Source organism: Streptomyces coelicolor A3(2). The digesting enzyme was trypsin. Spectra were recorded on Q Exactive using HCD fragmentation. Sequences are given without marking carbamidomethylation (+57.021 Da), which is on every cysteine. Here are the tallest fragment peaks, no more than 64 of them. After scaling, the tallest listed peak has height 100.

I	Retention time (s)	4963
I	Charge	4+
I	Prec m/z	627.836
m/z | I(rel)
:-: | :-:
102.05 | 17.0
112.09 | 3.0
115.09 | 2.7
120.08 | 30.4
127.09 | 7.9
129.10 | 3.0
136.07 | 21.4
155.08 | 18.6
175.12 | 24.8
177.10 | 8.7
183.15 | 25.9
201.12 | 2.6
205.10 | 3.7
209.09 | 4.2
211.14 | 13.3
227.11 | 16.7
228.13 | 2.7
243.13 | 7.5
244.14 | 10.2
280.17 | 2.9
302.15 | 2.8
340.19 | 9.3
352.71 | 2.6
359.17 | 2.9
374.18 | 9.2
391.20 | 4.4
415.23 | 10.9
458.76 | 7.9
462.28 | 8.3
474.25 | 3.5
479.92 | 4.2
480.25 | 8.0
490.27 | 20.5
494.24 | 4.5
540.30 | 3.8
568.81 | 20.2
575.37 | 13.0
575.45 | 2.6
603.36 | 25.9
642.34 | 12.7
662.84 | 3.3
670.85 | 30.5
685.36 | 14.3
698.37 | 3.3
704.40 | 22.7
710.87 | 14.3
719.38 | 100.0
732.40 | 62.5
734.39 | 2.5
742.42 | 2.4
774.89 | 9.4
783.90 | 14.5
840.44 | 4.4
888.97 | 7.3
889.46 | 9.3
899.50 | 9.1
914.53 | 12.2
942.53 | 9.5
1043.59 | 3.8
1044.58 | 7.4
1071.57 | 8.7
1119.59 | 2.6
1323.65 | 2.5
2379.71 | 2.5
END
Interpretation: SRFVIEPLEPGFGYTLGNSLRR (confident)
Chemical formula: C114H178N32O32; Calculated monoisotopic mass: 2507.3285 Da; Bonds covered: 14 of 21; Source protein: DNA-directed RNA polymerase subunit alpha (rpoA, P60312); Species: Streptomyces coelicolor; Observed mass: 2507.315 Da
Peaks accounted for: E immonium at 102.05; R-NH3 immonium at 112.09; F immonium at 120.08; internal-PG-CO at 127.09; Y immonium at 136.07; internal-PG at 155.08; y_1 at 175.12; internal-GF-CO at 177.10; internal-PL-CO at 183.15; internal-SL at 201.12; internal-GF at 205.10; internal-PL at 211.14; b_2-NH3 at 227.11; internal-IE at 243.13; b_2 at 244.14; internal-PGF at 302.15; internal-IEP at 340.19; internal-PGFG at 359.17; b_3-NH3 at 374.18; b_3 at 391.20; b_7++ at 415.23; y_8++ at 458.76; a_4 at 462.28; y_13+++ at 479.92; b_4 at 490.27; y_9++ at 540.30; y_10++ at 568.81; b_5 at 603.36; y_11++ at 642.34; y_12++ at 670.85; y_6-NH3 at 685.36; a_6 at 704.40; y_13-NH3++ at 710.87; y_13++ at 719.38; b_6 at 732.40; y_14-H2O++ at 774.89; y_14++ at 783.90; y_15++ at 840.44; y_16++ at 888.97; y_8-NH3 at 899.50; b_8 at 942.53; b_9 at 1071.57; y_10-NH3 at 1119.59